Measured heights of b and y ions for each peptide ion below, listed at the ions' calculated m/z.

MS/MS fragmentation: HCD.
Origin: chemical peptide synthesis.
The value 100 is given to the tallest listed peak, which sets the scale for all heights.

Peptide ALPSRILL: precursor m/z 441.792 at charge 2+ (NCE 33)
132.102 6 y1
185.128 9 b2
245.186 2 y2
349.732 54 y6^2+
514.371 4 y4
525.314 1 b5
601.403 30 y5
698.456 100 y6

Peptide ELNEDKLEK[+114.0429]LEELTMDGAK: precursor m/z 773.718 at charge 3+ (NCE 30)
147.113 22 y1
218.150 6 y2
243.134 39 b2
275.171 49 y3
357.177 11 b3
390.198 22 y4
486.219 6 b4
521.239 30 y5
607.307 7 b9^2+
622.286 79 y6
674.842 16 y11^2+
729.341 18 b6
735.371 71 y7
842.425 14 b7
859.953 16 y14^2+
864.413 91 y8
917.467 34 y15^2+
971.468 38 b8
981.988 25 y16^2+
993.456 100 y9
1039.010 77 y17^2+
1106.540 49 y10
1213.606 11 b9
1348.678 6 y11
1477.720 6 y12

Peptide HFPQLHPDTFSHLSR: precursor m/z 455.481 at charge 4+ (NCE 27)
175.119 5 y1
256.651 16 y4^2+
262.151 16 y2
285.135 56 b2
300.167 5 y5^2+
353.845 17 y9^3+
373.701 1 y6^2+
375.235 39 y3
380.698 21 b6^2+
399.532 11 y10^3+
424.225 14 y7^2+
437.226 1 y11^3+
479.913 1 y12^3+
481.738 10 y8^2+
482.230 12 b12^3+
486.738 6 b8^2+
510.246 10 b4
512.264 100 y13^3+
519.925 1 b13^3+
530.265 99 y9^2+
537.262 9 b9^2+
561.286 27 y14^3+
598.794 14 y10^2+
599.326 18 y5
610.796 4 b10^2+
623.330 36 b5
654.312 14 b11^2+
655.336 7 y11^2+
719.365 6 y12^2+
746.394 7 y6
760.389 6 b6
767.892 5 y13^2+
847.442 10 y7
962.469 10 y8
1059.522 8 y9

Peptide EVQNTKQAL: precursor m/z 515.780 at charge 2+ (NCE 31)
132.102 100 y1
203.139 56 y2
229.118 33 b2
230.150 12 y4^2+
401.725 12 y7^2+
459.293 41 y4
560.340 34 y5
572.267 23 b5
674.383 59 y6
700.362 13 b6
802.442 44 y7
828.421 22 b7

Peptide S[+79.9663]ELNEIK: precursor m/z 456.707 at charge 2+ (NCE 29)
147.113 36 y1
260.197 32 y2
297.048 3 b2
308.687 3 y5^2+
373.208 3 y6^2+
389.239 9 y3
503.282 55 y4
616.366 100 y5
745.409 26 y6

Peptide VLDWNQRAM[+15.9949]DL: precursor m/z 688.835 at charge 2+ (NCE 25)
132.102 3 y1
213.160 42 b2
247.129 10 y2
328.187 32 b3
394.164 12 y3
465.201 7 y4
492.257 5 b8^2+
514.266 5 b4
525.245 8 y8^2+
565.774 11 b9^2+
582.759 12 y9^2+
621.302 17 y5
623.288 20 b10^2+
628.309 4 b5
639.301 18 y10^2+
749.361 18 y6
863.404 48 y7
912.469 12 b7
983.506 11 b8
1049.483 33 y8
1130.541 6 b9
1164.510 100 y9
1277.594 6 y10

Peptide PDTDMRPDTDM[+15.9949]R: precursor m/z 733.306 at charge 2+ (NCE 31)
175.119 9 y1
213.087 3 b2
314.135 2 b3
322.154 79 y2
429.162 6 b4
519.229 55 y8^2+
538.229 14 y4
572.732 3 b10^2+
627.266 42 y10^2+
716.303 25 b6
750.309 9 y6
928.383 23 b8
1144.458 100 b10
1291.493 2 b11

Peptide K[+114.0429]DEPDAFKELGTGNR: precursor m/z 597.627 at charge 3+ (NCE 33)
175.119 9 y1
346.183 7 y3
358.172 12 b2
437.741 20 y8^2+
447.231 10 y4
487.215 24 b3
504.252 100 y5
511.275 5 y9^2+
546.793 20 y10^2+
587.772 9 b9^2+
604.307 5 y11^2+
617.337 73 y6
644.314 9 b10^2+
652.833 66 y12^2+
699.294 8 b5
717.355 21 y13^2+
746.379 96 y7
770.332 14 b6
774.868 42 y14^2+
874.474 28 y8
917.400 23 b7
1021.543 8 y9
1092.580 5 y10
1304.659 6 y12

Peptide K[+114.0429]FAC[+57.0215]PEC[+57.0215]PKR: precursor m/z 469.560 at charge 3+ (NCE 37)
175.119 27 y1
200.637 4 y3^2+
280.652 5 y4^2+
303.214 3 y2
390.214 4 b2
393.700 40 y6^2+
400.267 38 y3
461.251 11 b3
473.715 15 y7^2+
509.234 4 y8^2+
560.297 44 y4
582.768 4 y9^2+
621.281 11 b4
689.340 22 y5
786.393 100 y6
946.423 15 y7
1017.460 9 y8

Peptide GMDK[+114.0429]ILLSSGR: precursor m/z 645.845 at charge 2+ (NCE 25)
175.119 4 y1
189.069 2 b2
232.140 8 y2
304.096 2 b3
319.172 19 y3
406.204 82 y4
494.301 24 y8^2+
519.289 69 y5
546.234 28 b4
551.814 46 y9^2+
617.335 21 y10^2+
632.373 100 y6
659.318 50 b5
745.457 61 y7
772.402 35 b6
885.486 42 b7
972.518 11 b8
987.595 6 y8
1059.550 5 b9
1102.621 14 y9

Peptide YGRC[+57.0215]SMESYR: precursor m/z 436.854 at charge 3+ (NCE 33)
175.119 46 y1
213.111 1 y3^2+
312.632 2 b5^2+
338.182 14 y2
377.193 4 b3
425.214 57 y3
537.224 10 b4
544.734 6 y8^2+
554.257 71 y4
573.245 100 y9^2+
624.256 19 b5
685.297 12 y5
755.296 8 b6
772.329 4 y6
932.360 5 y7
971.371 3 b8

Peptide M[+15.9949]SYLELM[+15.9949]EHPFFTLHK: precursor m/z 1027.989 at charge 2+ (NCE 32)
147.113 16 y1
235.075 68 b2
284.172 73 y2
397.256 10 y3
398.138 97 b3
498.303 22 y4
511.222 11 b4
640.265 17 b5
645.372 13 y5
772.882 11 y12^2+
792.440 8 y6
889.493 100 y7
1026.552 31 y8
1155.595 16 y9
1302.630 12 y10
1415.714 14 y11
1544.757 14 y12
1658.723 9 b13

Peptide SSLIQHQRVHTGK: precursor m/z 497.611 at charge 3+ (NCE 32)
147.113 12 y1
175.071 20 b2
204.134 8 y2
288.155 13 b3
305.182 17 y3
349.209 3 y6^2+
401.239 4 b4
413.238 5 y7^2+
442.241 8 y4
481.768 31 y8^2+
545.797 45 y9^2+
593.826 16 b10^2+
602.339 100 y10^2+
658.881 64 y11^2+
672.860 5 b12^2+
697.410 4 y6
702.397 26 y12^2+
825.469 9 y7
962.528 12 y8
1090.586 4 y9